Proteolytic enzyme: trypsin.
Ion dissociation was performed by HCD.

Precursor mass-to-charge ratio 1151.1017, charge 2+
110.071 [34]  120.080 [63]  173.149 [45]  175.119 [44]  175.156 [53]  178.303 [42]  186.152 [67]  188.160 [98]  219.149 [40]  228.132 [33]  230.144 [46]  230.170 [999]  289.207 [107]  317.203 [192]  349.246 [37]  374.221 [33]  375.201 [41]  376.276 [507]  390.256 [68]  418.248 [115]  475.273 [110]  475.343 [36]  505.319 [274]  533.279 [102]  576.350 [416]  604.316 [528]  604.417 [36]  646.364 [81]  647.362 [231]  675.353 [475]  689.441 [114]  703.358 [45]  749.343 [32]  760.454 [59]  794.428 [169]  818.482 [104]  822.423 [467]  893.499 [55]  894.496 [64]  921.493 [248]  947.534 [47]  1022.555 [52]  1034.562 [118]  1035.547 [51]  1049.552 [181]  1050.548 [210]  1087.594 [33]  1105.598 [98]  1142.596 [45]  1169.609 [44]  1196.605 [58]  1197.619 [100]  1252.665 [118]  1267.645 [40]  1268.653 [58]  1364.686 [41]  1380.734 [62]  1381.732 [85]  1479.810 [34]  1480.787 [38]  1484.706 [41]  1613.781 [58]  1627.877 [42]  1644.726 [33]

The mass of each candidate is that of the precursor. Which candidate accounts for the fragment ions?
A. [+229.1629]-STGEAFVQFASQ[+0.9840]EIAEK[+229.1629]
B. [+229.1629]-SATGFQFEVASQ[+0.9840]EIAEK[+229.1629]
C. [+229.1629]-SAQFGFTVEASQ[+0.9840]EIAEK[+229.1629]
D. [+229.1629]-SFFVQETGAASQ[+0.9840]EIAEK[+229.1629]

[+229.1629]-STGEAFVQFASQ[+0.9840]EIAEK[+229.1629], labeled A.

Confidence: secure
Labelled peaks: 120.08 is imm(F), 230.17 is tag ion, 289.21 is a1, 317.20 is b1, 375.20 is internal FVQ, 376.28 is y1, 390.26 is a2, 418.25 is b2, 475.27 is b3, 505.32 is y2, 576.35 is y3, 604.32 is b4, 647.36 is a5, 675.35 is b5, 689.44 is y4, 794.43 is a6, 818.48 is y5, 822.42 is b6, 893.50 is a7, 921.49 is b7, 947.53 is y6, 1034.56 is y7, 1049.55 is b8, 1050.55 is b8 13C, 1087.59 is y8-H2O, 1105.60 is y8, 1142.60 is prec-NH3^2, 1196.61 is b9, 1252.67 is y9, 1267.65 is b10, 1268.65 is b10 13C, 1380.73 is y10, 1381.73 is y10 13C, 1479.81 is y11